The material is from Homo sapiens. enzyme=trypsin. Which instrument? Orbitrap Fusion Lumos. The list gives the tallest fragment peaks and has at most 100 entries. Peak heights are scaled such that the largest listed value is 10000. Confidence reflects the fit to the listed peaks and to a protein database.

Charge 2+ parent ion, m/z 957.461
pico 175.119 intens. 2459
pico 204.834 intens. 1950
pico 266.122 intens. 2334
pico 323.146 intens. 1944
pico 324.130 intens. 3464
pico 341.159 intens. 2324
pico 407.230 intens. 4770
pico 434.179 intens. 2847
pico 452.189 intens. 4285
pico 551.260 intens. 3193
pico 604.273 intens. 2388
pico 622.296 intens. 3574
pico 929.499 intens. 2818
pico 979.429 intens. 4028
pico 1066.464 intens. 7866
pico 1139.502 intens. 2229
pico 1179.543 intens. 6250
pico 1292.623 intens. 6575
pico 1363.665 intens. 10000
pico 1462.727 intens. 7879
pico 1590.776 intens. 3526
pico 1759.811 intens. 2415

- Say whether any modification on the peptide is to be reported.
  No.

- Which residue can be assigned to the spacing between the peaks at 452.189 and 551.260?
  Difference 99.071, in line with valine (V) (residue mass 99.068).

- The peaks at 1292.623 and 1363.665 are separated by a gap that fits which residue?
  Observed difference: 71.042. Matching residue: alanine (A). Residue mass: 71.037.

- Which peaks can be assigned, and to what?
  175.119 is y1 +R, 979.429 is y8, 1066.464 is y9 +S, 1179.543 is y10 +L, 1292.623 is y11 +L, 1363.665 is y12 +A, 1462.727 is y13 +V, 1590.776 is y14 +Q, 324.130 is b3 +EGH, 452.189 is b4 +Q, 551.260 is b5 +V, 622.296 is b6 +A, 434.179 is b4-H2O, 604.273 is b6-H2O, 266.122 is HQ internal, 323.146 is GHQ internal

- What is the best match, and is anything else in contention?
  EGHQVALLSGEMMVEQR
Conf.: near certain, 99%

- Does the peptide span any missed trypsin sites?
  The peptide contains none.

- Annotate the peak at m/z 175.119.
  What appears at m/z 175.119 is y1, namely the last residue (R), charge 1+.

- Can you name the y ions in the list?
  y1, y8, y9, y10, y11, y12, y13 and y14.